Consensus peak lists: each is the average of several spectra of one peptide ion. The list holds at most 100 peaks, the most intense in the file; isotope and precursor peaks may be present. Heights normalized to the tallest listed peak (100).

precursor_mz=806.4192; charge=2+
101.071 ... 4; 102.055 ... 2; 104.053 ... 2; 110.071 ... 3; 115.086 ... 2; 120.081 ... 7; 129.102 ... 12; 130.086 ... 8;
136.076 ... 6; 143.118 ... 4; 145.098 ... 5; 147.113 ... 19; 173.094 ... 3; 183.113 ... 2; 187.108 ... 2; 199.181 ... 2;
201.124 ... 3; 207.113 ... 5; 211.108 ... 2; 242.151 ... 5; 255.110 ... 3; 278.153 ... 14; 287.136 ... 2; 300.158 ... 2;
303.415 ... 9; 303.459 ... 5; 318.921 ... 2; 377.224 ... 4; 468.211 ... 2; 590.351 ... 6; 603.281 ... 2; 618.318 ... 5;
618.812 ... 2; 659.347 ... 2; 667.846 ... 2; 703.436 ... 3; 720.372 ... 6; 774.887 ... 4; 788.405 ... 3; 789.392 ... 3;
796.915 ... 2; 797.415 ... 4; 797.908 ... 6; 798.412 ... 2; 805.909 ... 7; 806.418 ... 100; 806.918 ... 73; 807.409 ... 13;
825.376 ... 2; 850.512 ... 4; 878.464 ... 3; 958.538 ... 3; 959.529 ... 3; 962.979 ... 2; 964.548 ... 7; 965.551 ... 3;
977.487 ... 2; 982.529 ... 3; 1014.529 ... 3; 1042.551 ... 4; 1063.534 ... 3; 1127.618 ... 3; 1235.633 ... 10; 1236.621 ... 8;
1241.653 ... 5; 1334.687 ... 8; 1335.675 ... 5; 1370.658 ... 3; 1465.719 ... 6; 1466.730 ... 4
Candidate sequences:
#1 TANGNVVRFFEVMK (0.90)
Modified residues: none
Matched intensity: 70%
Backbone bonds with an ion: 6 of 13
From protein: Uncharacterized protein YfeY (yfeY, P76537)
Location: 76-89
Stretches of unproven order: T1-A2, G4-F9, F10-E11
Interpreted peaks: 147.113: y1; 278.153: y2; 377.224: y3; 720.372: y12(2+); 173.094: b2; 287.136: b3; 959.529: b9; 1235.633: b11; 618.318: b11(2+); 1334.687: b12; 667.846: b12(2+); 1465.719: b13; 129.102: y1-H2O; 130.086: y1-NH3; 659.347: b12-NH3(2+); 145.098: a2; 797.415: p-H2O(2+); 797.908: p-NH3(2+); 806.418: p(2+); 102.055: immonium E; 104.053: immonium M; 120.081: immonium F; 618.812: b11(2+) isotope; 798.412: p-NH3(2+) isotope; 806.918: p(2+) isotope; 807.409: p(2+) 2nd isotope; 1236.621: b11 isotope; 1335.675: b12 isotope; 1466.730: b13 isotope

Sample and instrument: Sampled organism(s): Escherichia coli. These are HCD spectra.